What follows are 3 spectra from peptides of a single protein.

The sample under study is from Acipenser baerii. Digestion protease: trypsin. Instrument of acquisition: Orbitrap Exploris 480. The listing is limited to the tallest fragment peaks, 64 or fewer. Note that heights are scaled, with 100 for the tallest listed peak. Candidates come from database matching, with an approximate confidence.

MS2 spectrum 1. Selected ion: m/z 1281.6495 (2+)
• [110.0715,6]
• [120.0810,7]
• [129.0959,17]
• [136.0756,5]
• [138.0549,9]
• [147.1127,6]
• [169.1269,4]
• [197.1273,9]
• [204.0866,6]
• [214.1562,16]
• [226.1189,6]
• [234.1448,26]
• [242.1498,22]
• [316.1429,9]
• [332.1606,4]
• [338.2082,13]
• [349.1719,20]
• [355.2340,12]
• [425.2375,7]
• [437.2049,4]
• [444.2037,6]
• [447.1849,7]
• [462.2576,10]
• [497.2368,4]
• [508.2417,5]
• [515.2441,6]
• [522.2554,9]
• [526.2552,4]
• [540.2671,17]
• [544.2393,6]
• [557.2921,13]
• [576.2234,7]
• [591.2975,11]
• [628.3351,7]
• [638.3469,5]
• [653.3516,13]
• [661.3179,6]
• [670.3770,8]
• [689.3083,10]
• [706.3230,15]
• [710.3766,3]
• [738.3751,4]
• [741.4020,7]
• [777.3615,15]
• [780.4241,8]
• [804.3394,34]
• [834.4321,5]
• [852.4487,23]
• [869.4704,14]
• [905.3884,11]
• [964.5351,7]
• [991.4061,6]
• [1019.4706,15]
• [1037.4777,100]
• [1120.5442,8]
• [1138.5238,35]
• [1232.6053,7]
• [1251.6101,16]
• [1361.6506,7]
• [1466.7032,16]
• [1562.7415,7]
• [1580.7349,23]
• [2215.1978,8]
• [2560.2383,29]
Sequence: QLLSDLQALNSQLTPYADELN[Deamidated]SK - 99%
Peak assignments: 147.1127 = y(1), 234.1448 = y(2), 349.1719 = y(3), 462.2576 = y(4), 591.2975 = y(5), 706.3230 = y(6), 777.3615 = y(7), 1037.4777 = y(9), 1138.5238 = y(10), 1251.6101 = y(11), 1466.7032 = y(13), 1580.7349 = y(14), 242.1498 = b(2), 355.2340 = b(3), 557.2921 = b(5), 670.3770 = b(6), 869.4704 = b(8), 1019.4706 = y(9)-H2O, 1361.6506 = y(12)-H2O, 1562.7415 = y(14)-H2O, 338.2082 = b(3)-NH3, 425.2375 = b(4)-NH3, 540.2671 = b(5)-NH3, 653.3516 = b(6)-NH3, 780.4241 = b(7)-H2O, 852.4487 = b(8)-NH3, 214.1562 = a(2), 332.1606 = int(PYA), 447.1849 = int(PYAD), 136.0756 = imm Y

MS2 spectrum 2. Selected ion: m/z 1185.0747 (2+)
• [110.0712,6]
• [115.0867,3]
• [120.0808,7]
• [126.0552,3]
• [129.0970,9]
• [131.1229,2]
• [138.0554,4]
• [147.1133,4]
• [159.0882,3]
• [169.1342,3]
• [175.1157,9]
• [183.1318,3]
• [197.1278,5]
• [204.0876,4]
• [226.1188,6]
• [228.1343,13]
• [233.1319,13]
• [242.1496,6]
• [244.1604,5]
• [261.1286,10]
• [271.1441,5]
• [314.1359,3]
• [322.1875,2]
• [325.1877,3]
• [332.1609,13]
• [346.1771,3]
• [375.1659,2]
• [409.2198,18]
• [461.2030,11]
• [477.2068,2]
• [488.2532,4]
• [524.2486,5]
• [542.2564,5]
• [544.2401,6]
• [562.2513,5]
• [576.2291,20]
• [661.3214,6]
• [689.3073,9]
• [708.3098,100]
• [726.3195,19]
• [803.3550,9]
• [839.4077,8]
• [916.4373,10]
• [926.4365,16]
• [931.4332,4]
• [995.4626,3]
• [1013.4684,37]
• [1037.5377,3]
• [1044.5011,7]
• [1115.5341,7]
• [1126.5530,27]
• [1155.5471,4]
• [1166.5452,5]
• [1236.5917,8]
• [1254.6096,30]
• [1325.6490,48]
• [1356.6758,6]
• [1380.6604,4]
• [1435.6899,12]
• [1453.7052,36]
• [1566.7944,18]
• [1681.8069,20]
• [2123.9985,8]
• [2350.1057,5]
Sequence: LNPYAEDLQAQLSSLW[Oxidation]DSFR - 90%
Peak assignments: 175.1157 = y(1), 322.1875 = y(2), 409.2198 = y(3), 524.2486 = y(4), 726.3195 = y(5), 839.4077 = y(6), 926.4365 = y(7), 1013.4684 = y(8), 1126.5530 = y(9), 1254.6096 = y(10), 1325.6490 = y(11), 1453.7052 = y(12), 1566.7944 = y(13), 1681.8069 = y(14), 228.1343 = b(2), 325.1877 = b(3), 488.2532 = b(4), 803.3550 = b(7), 916.4373 = b(8), 1044.5011 = b(9), 1115.5341 = b(10), 1356.6758 = b(12), 708.3098 = y(5)-H2O, 995.4626 = y(8)-H2O, 1236.5917 = y(10)-H2O, 1435.6899 = y(12)-H2O, 2123.9985 = y(18)-H2O, 542.2564 = b(5)-NH3, 242.1496 = int(LQ), 332.1609 = int(PYA), 375.1659 = int(NPY), 461.2030 = int(PYAE), 576.2291 = int(PYAED), 120.0808 = imm F

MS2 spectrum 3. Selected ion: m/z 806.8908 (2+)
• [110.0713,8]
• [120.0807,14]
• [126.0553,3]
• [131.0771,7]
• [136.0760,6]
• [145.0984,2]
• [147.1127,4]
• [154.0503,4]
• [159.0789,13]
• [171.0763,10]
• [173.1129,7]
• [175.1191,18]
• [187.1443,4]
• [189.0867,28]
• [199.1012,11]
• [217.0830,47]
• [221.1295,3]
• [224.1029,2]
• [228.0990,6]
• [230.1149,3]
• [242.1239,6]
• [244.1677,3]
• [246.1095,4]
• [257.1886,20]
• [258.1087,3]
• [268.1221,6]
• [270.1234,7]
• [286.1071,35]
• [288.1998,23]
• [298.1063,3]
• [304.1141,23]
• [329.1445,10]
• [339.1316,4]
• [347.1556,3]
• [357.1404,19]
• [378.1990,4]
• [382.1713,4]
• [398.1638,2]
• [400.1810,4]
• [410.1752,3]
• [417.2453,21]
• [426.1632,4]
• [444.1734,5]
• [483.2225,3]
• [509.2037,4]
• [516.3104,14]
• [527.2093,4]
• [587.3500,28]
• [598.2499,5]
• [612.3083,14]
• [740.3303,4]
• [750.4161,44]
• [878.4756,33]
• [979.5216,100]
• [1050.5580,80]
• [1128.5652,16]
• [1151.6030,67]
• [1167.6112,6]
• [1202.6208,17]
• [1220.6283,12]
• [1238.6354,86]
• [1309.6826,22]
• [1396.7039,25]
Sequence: SESASTATQYAVELR - 99%
Peak assignments: 175.1191 = y(1), 288.1998 = y(2), 417.2453 = y(3), 516.3104 = y(4), 587.3500 = y(5), 750.4161 = y(6), 878.4756 = y(7), 979.5216 = y(8), 1050.5580 = y(9), 1151.6030 = y(10), 1238.6354 = y(11), 1309.6826 = y(12), 1396.7039 = y(13), 217.0830 = b(2), 304.1141 = b(3), 1220.6283 = y(11)-H2O, 286.1071 = b(3)-H2O, 357.1404 = b(4)-H2O, 444.1734 = b(5)-H2O, 189.0867 = a(2), 228.0990 = int(SAS-H2O), 230.1149 = int(TQ), 246.1095 = int(SAS), 347.1556 = int(SAST), 136.0760 = imm Y

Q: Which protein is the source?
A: Apolipoprotein A-IV (apoeb, A0AAD8CTK5, Acipenser oxyrinchus).

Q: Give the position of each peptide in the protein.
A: SESASTATQYAVELR (68-82), QLLSDLQALNSQLTPYADELNSK (106-128), LNPYAEDLQAQLSSLWDSFR (228-247).

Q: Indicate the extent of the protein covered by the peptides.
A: Covered residues: 58/251 (23%).